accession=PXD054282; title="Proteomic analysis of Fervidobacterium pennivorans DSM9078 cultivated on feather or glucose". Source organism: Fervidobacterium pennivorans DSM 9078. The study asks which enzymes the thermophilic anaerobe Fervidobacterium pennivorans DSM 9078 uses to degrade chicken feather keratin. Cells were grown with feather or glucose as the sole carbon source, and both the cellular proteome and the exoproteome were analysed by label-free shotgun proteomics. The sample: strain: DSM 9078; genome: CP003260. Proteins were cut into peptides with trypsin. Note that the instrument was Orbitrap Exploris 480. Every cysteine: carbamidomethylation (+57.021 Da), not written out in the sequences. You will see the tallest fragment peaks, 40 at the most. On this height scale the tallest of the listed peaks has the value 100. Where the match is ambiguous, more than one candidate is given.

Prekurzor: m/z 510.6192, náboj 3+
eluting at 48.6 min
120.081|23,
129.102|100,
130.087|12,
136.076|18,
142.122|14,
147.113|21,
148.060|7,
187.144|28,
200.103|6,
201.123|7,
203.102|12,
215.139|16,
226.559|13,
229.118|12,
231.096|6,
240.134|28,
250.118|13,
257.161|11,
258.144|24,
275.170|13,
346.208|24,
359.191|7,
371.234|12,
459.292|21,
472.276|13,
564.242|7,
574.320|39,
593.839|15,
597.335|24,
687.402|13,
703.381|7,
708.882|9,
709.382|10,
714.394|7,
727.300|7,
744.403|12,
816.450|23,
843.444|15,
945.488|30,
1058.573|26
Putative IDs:
1) LTEKIEEIDLAQK (confidence 99%)
Modified residues: none
Formula: C67H116N16O24
Calculated monoisotopic mass: 1528.8348 Da
Precursor mass error: +0.6 ppm
Bonds covered: 12 of 12
Measured neutral mass: 1528.836 Da
Peak assignments: 129.102 y1-18 | 130.087 y1-17 | 147.113 y1 | 187.144 a2 | 200.103 internal AQ | 201.123 internal ID-28 | 203.102 internal TE-28 | 215.139 b2 | 229.118 internal ID | 231.096 internal TE | 257.161 y2-18 | 258.144 y2-17 | 275.170 y2 | 346.208 y3 | 359.191 internal TEK | 459.292 y4 | 472.276 b4 | 574.320 y5 | 593.839 y10^2 | 687.402 y6 | 708.882 y12^2 | 709.382 y12^2 iso1 | 816.450 y7 | 843.444 b7 | 945.488 y8 | 1058.573 y9